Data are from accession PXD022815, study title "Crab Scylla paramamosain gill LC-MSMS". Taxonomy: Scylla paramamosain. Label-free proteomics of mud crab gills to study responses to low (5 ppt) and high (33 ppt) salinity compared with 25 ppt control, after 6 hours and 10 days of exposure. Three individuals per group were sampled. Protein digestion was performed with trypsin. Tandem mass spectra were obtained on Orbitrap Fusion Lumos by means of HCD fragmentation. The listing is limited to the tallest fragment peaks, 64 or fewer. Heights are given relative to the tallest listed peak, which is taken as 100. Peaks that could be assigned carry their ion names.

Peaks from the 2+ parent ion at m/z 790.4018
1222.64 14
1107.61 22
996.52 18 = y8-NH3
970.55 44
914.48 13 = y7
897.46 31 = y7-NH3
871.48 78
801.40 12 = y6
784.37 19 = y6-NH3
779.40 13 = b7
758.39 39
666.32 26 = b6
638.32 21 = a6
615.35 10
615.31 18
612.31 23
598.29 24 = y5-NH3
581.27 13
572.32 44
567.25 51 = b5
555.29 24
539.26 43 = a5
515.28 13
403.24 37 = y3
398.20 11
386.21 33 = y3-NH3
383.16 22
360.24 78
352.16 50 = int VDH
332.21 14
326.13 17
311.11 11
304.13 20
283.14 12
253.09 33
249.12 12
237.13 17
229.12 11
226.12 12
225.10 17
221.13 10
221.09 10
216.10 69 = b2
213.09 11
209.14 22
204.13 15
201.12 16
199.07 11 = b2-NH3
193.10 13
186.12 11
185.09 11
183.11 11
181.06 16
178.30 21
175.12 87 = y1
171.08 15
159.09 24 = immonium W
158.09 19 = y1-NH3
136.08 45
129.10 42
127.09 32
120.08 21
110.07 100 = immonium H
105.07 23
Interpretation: SQVDHVLWPDGK(+43.01)R
Match confidence: 0.70
Next best: other - 0.30
Precursor neutral mass: 1578.789 Da